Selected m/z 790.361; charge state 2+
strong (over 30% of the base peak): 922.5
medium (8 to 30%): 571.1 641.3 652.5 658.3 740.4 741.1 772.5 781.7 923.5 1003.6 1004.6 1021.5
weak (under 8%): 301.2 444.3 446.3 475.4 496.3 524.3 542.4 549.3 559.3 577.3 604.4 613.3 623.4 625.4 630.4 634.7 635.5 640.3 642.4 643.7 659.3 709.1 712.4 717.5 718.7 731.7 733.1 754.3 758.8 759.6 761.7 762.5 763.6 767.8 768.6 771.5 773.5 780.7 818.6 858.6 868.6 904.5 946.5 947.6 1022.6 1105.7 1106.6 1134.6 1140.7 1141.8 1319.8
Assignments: {"496.3": "y4", "625.4": "y5", "712.4": "y6", "922.5": "y8", "1021.5": "y9", "1134.6": "y10", "733.1": "y13^2", "446.3": "b4", "559.3": "b5", "658.3": "b6", "904.5": "y8-H2O", "1003.6": "y9-H2O", "542.4": "b5-NH3", "640.3": "b6-H2O", "641.3": "b6-NH3", "630.4": "a6", "781.7": "precursor-H2O^2", "642.4": "b6-NH3 13C", "659.3": "b6 13C", "923.5": "y8 13C", "1004.6": "y9-H2O 13C", "1022.6": "y9 13C"}
Candidate: DSNELVPLSEDSM[Oxidation]K
Match probability: 99%
Modified residues: oxidation on M13
Elemental formula: C64H106N16O28S
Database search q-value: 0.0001
Source protein: Neutrophil cytosol factor 2 (NCF2, P19878)
Position in protein: 398-411

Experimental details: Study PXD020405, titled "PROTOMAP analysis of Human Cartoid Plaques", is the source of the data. Sample origin: Homo sapiens. Conditions of this sample: material: carotid atherosclerotic plaque tissue; clinical group: carotid atherosclerosis; method: SDS-PAGE in-gel tryptic digest, label-free LC-MS/MS; fraction: gel band 9. Protein cleavage by trypsin. Fragmentation mode: CID. Fragment masses are of low resolution, good to about 0.5 m/z.